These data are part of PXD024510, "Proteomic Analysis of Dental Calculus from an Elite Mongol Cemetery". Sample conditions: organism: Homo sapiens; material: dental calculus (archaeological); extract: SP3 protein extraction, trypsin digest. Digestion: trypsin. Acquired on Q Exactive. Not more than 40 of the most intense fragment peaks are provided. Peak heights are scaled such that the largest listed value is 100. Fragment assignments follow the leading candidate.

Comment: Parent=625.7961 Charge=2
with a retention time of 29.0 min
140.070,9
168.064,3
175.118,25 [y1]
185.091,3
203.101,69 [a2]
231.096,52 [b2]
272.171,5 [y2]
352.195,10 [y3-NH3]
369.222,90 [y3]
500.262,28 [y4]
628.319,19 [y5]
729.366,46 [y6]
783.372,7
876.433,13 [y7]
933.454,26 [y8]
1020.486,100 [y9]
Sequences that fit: {"TESGFTQMPPR": "firm"}
Chemical formula: C53H83N15O18S; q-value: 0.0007; Neutral mass: 1249.578 Da; Order not shown by the fragments: T1-E2